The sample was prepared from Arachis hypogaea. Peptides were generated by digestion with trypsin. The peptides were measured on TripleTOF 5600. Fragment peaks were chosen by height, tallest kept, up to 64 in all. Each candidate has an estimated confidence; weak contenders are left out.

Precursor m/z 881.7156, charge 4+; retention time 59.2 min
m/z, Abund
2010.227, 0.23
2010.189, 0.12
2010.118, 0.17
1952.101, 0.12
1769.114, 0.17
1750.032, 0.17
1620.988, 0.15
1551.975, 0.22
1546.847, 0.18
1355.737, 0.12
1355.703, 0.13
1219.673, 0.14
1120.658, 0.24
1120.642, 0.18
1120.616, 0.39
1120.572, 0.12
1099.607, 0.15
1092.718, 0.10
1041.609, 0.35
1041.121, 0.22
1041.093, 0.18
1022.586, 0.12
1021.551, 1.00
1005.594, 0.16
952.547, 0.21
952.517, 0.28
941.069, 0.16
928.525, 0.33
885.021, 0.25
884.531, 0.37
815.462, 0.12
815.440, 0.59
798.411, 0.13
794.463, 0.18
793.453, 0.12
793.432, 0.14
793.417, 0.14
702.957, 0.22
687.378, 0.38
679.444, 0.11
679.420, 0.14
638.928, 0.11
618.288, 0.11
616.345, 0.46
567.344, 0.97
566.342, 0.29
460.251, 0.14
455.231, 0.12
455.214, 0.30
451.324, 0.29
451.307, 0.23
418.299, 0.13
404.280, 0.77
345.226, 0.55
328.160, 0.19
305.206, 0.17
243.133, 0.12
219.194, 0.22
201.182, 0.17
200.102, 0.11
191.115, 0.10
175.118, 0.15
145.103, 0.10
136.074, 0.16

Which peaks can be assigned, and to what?
y(1) +R 175.12
y(3) +GL 345.23
y(4) +D 460.25
y(6) +GV 616.35
y(7) +A 687.38
y(8) +Q 815.44
y(9) +I 928.53
y(10) +L 1041.61
y(13) +AEN 1355.74
b(1) +(+304.21)-V 404.28
b(2) +Y 567.34
b(4) +PE 793.43
b(6) +LD 1021.55
b(7) +V 1120.62
b(8) +V 1219.67
b(12) 1546.85
y(8)-NH3 798.41
int QA 200.10
int EL 243.13
int VGGN 328.16
int PELD 455.21
immonium Y 136.07

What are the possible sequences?
(+304.21)-VYPELDVVGGNVVTMYQAENLIQAGVDGLR
Posterior probability: 99%

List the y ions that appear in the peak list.
y1, y3, y4, y6, y7, y8, y9, y10 and y13.

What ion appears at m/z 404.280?
The ion b(1) accounts for m/z 404.280: the first residue (V), charge 1+.